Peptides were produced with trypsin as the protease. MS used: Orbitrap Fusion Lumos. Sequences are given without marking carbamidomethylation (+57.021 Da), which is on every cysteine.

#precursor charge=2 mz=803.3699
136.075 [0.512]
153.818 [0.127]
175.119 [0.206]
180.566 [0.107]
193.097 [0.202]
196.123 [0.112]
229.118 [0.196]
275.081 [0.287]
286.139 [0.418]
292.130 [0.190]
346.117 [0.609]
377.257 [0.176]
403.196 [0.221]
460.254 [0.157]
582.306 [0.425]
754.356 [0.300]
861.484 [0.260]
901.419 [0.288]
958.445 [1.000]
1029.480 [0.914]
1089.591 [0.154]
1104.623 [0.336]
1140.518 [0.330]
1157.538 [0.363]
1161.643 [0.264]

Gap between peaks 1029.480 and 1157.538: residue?
gap=128.058; residue=glutamine (Q); residue mass=128.059

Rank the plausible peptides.
IDGYQAGFGDYLMR - firm

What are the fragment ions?
175.119 = y1; 582.306 = y4; 754.356 = y6; 901.419 = y7; 958.445 = y8; 1029.480 = y9; 1157.538 = y10; 229.118 = b2; 286.139 = b3; 1140.518 = y10-NH3; 292.130 = int YQ; 136.075 = imm Y

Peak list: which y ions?
y1, y4, y6, y7, y8, y9 and y10.

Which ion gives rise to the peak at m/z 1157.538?
Peak at m/z 1157.538, assigned y10: the last 10 residues (QAGFGDYLMR), charge 1+.

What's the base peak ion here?
m/z 958.445, ion y8, the last 8 residues (GFGDYLMR), charge 1+.

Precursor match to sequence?
The calculated m/z is 803.3719, so the error is -2.5 ppm.